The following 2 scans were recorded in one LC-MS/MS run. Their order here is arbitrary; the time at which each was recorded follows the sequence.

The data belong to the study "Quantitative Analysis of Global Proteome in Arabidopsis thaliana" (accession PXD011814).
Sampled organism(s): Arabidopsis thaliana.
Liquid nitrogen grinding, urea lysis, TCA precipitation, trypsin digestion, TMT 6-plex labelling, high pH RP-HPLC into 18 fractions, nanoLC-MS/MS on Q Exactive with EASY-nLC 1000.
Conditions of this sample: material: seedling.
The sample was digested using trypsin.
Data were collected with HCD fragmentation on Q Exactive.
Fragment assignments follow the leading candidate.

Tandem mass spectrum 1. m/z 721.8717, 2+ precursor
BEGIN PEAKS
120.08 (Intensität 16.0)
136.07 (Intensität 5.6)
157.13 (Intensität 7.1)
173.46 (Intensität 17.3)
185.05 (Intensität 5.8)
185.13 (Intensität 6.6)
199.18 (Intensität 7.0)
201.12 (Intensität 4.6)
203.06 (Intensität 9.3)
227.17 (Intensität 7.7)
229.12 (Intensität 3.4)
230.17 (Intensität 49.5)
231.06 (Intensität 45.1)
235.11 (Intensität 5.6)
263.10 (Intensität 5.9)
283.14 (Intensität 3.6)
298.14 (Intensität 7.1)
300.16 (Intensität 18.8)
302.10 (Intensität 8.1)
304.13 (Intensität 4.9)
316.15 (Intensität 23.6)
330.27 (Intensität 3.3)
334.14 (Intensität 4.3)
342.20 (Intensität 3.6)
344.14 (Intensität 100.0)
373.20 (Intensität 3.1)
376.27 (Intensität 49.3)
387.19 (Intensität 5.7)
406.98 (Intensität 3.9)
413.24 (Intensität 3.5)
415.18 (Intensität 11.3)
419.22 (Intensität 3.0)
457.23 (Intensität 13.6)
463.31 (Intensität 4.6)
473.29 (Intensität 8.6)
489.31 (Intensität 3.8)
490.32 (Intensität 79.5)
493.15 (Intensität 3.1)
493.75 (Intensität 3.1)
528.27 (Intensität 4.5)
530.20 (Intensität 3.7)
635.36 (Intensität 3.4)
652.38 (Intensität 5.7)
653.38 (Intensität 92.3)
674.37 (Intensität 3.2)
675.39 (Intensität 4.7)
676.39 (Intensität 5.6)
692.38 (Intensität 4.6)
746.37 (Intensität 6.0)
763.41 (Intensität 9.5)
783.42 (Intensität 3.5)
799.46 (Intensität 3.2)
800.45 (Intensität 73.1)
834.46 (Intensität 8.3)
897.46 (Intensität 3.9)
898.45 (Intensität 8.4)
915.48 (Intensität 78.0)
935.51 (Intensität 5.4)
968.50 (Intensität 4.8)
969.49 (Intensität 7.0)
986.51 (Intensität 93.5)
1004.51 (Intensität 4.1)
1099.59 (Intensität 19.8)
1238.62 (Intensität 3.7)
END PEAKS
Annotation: 376.27 y1 | 490.32 y2 | 653.38 y3 | 800.45 y4 | 915.48 y5 | 986.51 y6 | 1099.59 y7 | 231.06 b2 | 344.14 b3 | 457.23 b4 | 528.27 b5 | 473.29 y2-NH3 | 783.42 y4-NH3 | 897.46 y5-H2O | 898.45 y5-NH3 | 968.50 y6-H2O | 969.49 y6-NH3 | 203.06 a2 | 316.15 a3 | 157.13 int. LA-CO | 185.13 int. LA | 199.18 int. IL-CO | 201.12 int. DI-CO | 227.17 int. IL | 229.12 int. DI | 235.11 int. DF-CO | 263.10 int. DF | 300.16 int. LAD | 334.14 int. ADF | 342.20 int. DIL | 120.08 imm(F) | 136.07 imm(Y) | 230.17 tag ion
Matches:
* DDILADFYNK[+229.1629] [0.99]
Retention time: 32.4 min

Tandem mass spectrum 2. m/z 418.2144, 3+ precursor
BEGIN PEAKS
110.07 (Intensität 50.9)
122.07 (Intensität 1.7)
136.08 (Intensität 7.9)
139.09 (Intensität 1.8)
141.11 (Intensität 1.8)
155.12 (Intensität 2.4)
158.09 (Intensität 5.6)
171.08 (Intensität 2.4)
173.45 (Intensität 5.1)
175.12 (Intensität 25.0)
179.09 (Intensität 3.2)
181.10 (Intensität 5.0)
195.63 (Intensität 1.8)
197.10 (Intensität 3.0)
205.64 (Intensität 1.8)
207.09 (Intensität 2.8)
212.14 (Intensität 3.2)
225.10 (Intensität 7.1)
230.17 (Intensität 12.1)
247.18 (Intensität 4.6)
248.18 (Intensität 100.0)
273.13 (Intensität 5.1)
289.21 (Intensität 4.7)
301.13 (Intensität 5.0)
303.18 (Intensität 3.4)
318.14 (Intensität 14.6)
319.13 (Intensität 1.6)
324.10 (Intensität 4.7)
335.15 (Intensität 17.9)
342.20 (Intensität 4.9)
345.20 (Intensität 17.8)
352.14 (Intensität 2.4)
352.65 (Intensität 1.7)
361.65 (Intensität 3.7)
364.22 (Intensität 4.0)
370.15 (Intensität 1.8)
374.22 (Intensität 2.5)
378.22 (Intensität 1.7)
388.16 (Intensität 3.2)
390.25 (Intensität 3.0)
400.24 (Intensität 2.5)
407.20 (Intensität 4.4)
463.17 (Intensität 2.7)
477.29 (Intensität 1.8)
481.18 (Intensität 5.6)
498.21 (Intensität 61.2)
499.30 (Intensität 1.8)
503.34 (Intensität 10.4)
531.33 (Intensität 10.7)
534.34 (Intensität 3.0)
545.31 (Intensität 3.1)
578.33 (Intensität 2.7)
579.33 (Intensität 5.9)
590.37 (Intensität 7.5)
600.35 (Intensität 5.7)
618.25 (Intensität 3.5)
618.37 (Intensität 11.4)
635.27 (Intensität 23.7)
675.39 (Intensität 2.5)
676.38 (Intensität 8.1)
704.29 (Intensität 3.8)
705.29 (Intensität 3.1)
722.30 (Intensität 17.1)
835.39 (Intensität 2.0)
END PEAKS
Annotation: 175.12 y1 | 335.15 y2 | 498.21 y3 | 635.27 y4 | 318.14 y4++ | 722.30 y5 | 361.65 y5++ | 835.39 y6 | 531.33 b3 | 618.37 b4 | 378.22 b5++ | 158.09 y1-NH3 | 481.18 y3-NH3 | 618.25 y4-NH3 | 704.29 y5-H2O | 705.29 y5-NH3 | 352.65 y5-H2O++ | 400.24 b2-H2O | 600.35 b4-H2O | 390.25 a2 | 503.34 a3 | 590.37 a4 | 197.10 int. SH-CO | 207.09 int. SH-H2O | 225.10 int. SH | 273.13 int. HY-CO | 301.13 int. HY | 324.10 int. YC[+57.0215] | 370.15 int. SHY-H2O | 388.16 int. SHY | 110.07 imm(H) | 136.08 imm(Y) | 230.17 tag ion
Matches:
* [+229.1629]-TSLSHYC[+57.0215]R [0.99]
Retention time: 8.7 min